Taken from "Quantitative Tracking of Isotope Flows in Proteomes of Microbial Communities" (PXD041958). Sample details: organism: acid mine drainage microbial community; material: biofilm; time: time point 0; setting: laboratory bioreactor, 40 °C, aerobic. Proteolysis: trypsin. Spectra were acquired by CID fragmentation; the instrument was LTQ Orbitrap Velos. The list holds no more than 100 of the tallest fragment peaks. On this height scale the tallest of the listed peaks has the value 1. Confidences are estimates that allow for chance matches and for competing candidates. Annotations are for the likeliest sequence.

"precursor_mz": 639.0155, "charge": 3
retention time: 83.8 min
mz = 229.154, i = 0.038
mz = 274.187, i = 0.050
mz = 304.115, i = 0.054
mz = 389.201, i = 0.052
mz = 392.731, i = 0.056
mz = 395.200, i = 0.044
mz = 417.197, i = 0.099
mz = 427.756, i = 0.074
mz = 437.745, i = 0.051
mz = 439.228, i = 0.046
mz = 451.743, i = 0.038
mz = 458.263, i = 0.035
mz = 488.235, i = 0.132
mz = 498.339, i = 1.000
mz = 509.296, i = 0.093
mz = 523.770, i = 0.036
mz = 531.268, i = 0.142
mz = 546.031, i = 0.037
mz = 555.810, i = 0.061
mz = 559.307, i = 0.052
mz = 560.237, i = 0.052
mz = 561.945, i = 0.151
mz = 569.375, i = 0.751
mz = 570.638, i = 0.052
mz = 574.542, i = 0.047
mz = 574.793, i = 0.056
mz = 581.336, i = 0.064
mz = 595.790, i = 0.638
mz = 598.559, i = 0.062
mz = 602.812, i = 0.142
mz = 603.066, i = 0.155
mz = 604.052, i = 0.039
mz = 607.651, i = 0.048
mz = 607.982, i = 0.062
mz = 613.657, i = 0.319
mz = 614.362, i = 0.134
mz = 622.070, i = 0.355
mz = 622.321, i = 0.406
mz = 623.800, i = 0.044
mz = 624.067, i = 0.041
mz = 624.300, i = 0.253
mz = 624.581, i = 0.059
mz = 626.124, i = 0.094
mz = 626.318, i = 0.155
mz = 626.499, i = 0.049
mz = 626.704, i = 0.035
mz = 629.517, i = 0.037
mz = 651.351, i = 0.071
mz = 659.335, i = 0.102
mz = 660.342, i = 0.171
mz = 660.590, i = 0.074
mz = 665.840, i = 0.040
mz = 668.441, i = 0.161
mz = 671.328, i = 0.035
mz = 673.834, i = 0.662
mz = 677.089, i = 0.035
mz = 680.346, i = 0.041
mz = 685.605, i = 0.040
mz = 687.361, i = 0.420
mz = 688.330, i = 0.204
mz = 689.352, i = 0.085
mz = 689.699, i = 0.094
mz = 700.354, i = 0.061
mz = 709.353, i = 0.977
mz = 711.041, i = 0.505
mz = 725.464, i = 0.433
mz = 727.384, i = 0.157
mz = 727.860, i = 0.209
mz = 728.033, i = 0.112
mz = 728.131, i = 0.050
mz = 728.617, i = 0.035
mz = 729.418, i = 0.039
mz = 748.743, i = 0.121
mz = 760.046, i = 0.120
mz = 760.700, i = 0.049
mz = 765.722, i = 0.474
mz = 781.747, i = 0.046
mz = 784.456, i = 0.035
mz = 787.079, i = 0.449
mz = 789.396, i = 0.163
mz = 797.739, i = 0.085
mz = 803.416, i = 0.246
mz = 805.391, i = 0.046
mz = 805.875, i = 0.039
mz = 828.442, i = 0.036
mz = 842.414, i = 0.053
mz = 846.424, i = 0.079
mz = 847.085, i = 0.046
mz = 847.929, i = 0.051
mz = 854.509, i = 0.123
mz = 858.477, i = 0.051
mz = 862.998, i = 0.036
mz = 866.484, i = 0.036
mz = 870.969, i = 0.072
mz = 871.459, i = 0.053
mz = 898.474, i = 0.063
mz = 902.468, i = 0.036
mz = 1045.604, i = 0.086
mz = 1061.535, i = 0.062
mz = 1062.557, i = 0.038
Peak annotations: 498.339 = y4, 569.375 = y5, 668.441 = y6, 725.464 = y7, 854.509 = y8, 427.756 = y8++, 509.296 = y9++, 614.362 = y11++, 828.442 = y15++, 688.330 = b6, 898.474 = b8, 1061.535 = b9, 531.268 = b9++, 595.790 = b10++, 624.300 = b11++, 673.834 = b12++, 709.353 = b13++, 870.969 = b16++, 700.354 = b13-H2O++, 660.342 = a6, 659.335 = internal PLYEGV
Match: KMEEGLPLYEGVAPLIR, almost certain
Molecular formula: C87H143N21O25S; Theoretical neutral mass: 1914.0285 Da; Mass error: -2.0 ppm; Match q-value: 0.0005